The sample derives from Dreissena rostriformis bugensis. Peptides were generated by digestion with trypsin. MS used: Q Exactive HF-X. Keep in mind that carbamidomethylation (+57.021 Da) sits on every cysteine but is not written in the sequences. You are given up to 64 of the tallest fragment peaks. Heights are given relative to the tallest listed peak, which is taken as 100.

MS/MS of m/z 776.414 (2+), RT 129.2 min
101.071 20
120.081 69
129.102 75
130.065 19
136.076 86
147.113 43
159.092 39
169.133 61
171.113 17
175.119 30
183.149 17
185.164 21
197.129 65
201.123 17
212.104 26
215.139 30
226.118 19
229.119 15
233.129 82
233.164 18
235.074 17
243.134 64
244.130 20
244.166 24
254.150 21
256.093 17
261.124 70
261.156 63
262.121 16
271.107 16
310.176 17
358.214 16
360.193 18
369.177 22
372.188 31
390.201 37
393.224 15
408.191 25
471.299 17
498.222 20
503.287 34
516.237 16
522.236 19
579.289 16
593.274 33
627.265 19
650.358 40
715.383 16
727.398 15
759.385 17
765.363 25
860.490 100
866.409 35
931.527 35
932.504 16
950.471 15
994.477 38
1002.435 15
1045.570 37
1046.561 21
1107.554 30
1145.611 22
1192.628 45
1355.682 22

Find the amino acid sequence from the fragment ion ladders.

The precursor, m/z 776.414 with charge state 2+, has neutral mass 1550.813 Da.

y ladder from the C-terminus, baseline water + proton = 19.018:
y1 147.113: +128.095 = K
y2 261.156: +114.043 = N
y3 390.201: +129.045 = E
y4 503.287: +113.086 = L/I
y5 650.358: +147.071 = F
y7 860.490: +210.132 = tentatively L/I + P, order unknown
y8 931.527: +71.037 = A
y9 1045.570: +114.043 = N
Step from the final y ion to the whole peptide (MH+): 506.25 = a gap, left open

The b ions, taken from the N-terminus, build up from a proton (1.007):
b2 197.129: +196.122 = tentatively P + V, order unknown
b3 360.193: +163.064 = Y

b 360.193 plus y 1045.570 differs from the neutral mass plus two protons by 147.07 = F

Partial sequence: [196.122 Da]YFNA[210.132 Da]FLENK. Read L as L or I.

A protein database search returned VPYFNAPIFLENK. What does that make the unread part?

VP weighs 196.121, for the gap of 196.122.
PI weighs 210.137, for the gap of 210.132.
Calculated mass 1550.813 Da; observed 1550.813 Da.

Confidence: secure, 99%
Labelled peaks:
120.081 immonium F
129.102 y1-H2O
136.076 immonium Y
147.113 y1
169.133 a2
197.129 b2
215.139 int. LE-CO
233.129 int. PY-CO
243.134 int. LE
244.130 y2-NH3
261.124 int. PY
261.156 y2
262.121 int. FN
358.214 int. PIF
360.193 b3
372.188 y3-H2O
390.201 y3
408.191 int. PYF
471.299 int. PIFL
503.287 y4
522.236 int. PYFN
593.274 int. PYFNA
650.358 y5
860.490 y7
931.527 y8
1045.570 y9
1145.611 b10-NH3